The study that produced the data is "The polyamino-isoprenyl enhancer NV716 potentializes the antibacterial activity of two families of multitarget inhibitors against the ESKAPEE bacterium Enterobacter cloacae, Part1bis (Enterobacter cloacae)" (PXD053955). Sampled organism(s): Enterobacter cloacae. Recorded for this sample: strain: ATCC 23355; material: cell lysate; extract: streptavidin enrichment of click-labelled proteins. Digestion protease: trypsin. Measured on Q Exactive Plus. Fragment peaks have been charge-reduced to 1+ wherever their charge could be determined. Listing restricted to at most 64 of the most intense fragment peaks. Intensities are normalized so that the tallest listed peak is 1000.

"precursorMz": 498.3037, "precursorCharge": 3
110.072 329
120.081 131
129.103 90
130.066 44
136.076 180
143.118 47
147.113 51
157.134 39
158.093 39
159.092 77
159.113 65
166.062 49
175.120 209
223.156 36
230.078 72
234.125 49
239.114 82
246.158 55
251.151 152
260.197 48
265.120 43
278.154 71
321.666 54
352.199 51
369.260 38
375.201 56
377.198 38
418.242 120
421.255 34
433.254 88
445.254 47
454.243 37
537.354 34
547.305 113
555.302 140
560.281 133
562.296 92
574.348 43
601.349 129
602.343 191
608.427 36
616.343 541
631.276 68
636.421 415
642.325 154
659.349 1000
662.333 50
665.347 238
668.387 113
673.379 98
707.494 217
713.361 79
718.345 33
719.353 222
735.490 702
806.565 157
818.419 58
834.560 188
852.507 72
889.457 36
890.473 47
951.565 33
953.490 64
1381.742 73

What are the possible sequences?
1. VLRPAVVVPESK(+43.01)R, probability 0.90

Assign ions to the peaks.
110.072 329 none
120.081 131 none
129.103 90 none
130.066 44 none
136.076 180 none
143.118 47 none
147.113 51 none
157.134 39 none
158.093 39 y1-NH3
159.092 77 none
159.113 65 none
166.062 49 none
175.120 209 y1
223.156 36 none
230.078 72 none
234.125 49 none
239.114 82 none
246.158 55 none
251.151 152 none
260.197 48 none
265.120 43 none
278.154 71 none
321.666 54 y5-NH3^2+
352.199 51 none
369.260 38 b3
375.201 56 none
377.198 38 none
418.242 120 none
421.255 34 none
433.254 88 y3
445.254 47 none
454.243 37 none
537.354 34 b5
547.305 113 none
555.302 140 none
560.281 133 none
562.296 92 y4
574.348 43 b11^2+
601.349 129 none
602.343 191 none
608.427 36 a6
616.343 541 none
631.276 68 none
636.421 415 b6
642.325 154 y5-NH3
659.349 1000 y5
662.333 50 none
665.347 238 none
668.387 113 none
673.379 98 none
707.494 217 a7
713.361 79 none
718.345 33 none
719.353 222 none
735.490 702 b7
806.565 157 a8
818.419 58 none
834.560 188 b8
852.507 72 none
889.457 36 none
890.473 47 none
951.565 33 none
953.490 64 none
1381.742 73 none

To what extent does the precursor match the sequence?
With a calculated m/z of 498.3035, the error comes to +0.5 ppm.

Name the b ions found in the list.
b3, b5, b6, b7, b8 and b11.